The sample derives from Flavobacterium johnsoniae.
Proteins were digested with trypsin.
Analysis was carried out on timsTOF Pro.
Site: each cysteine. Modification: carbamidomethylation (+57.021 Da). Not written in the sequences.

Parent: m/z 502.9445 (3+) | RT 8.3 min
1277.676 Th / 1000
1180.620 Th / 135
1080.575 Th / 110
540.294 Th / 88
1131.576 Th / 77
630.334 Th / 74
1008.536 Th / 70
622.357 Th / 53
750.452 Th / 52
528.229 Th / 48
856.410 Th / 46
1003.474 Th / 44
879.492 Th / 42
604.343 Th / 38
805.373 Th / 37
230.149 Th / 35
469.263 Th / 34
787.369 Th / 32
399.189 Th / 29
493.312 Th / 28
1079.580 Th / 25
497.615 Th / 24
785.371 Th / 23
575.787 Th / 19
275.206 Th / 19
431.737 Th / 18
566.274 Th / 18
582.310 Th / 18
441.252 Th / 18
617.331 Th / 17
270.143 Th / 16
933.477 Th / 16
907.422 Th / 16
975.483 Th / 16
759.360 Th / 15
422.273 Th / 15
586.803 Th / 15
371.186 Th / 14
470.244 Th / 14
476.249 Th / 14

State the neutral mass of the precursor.
M = (m/z − 1.00728) × 3 = 1505.812 Da.

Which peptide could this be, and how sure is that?
TKPTAEEKEAFKK
Est. probability: 99%
Other candidates: n/a

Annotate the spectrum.
275.206	y2 +KK
422.273	y3 +F
493.312	y4 +A
622.357	y5 +E
750.452	y6 +K
879.492	y7 +E
1008.536	y8 +E
1079.580	y9 +A
540.294	y9++
1180.620	y10 +T
1277.676	y11 +P
469.263	y12+++ +K
230.149	b2 +TK
604.343	y5-H2O
431.737	y7-NH3++
582.310	y10-NH3++
630.334	y11-H2O++
270.143	int. PTA
399.189	int. PTAE
476.249	int. KEAF
528.229	int. PTAEE